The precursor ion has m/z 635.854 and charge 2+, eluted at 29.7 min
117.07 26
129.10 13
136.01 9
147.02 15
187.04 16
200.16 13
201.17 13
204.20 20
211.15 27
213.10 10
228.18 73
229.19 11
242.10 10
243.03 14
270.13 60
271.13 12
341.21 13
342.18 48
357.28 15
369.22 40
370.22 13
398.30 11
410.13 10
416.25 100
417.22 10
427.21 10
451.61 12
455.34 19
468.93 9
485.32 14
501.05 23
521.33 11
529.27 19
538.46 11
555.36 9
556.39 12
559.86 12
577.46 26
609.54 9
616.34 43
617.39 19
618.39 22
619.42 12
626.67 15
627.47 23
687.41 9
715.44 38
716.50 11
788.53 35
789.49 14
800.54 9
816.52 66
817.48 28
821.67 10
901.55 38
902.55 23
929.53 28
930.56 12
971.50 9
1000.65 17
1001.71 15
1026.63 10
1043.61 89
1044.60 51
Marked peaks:
  147.02 y1
  204.20 y2
  416.25 y4
  529.27 y5
  616.34 y6
  715.44 y7
  816.52 y8
  929.53 y9
  1043.61 y10
  228.18 b2
  342.18 b3
  455.34 b4
  556.39 b5
  129.10 y1-H2O
  398.30 y4-H2O
  211.15 b2-NH3
  200.16 a2
  427.21 a4
  417.22 y4 isotope
  617.39 y6 isotope
  716.50 y7 isotope
  817.48 y8 isotope
  930.56 y9 isotope
  1044.60 y10 isotope
Interpretation: VQNLTVSLPN[+0.9840]GK
ID confidence: confident, 98%
Mods: deamidation on N10 | Theoretical neutral mass: 1269.6929 Da | Share of listed intensity explained: 54% | Bonds covered: 9 of 11 | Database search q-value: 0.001 | Source protein: NUDIX hydrolase (Ccel_1753, B8I2W1) | Species: Ruminiclostridium cellulolyticum

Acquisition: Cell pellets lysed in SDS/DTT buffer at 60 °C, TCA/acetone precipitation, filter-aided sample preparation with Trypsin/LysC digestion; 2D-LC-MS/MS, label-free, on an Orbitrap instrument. Sample conditions: organism: Ruminiclostridium cellulolyticum + Desulfovibrio vulgaris + Methanospirillum hungatei + Methanosaeta concilii; strain: H10 + Hildenborough + JF-1 + GP6; material: cells (quad-culture cell pellet); medium: modified VM medium with 10 g/L cellulose. Enzyme used for proteolysis: trypsin. Mass spectrometer: LTQ Orbitrap Elite. Fragmentation method: HCD. MS2 resolution: low (0.5 m/z tolerance).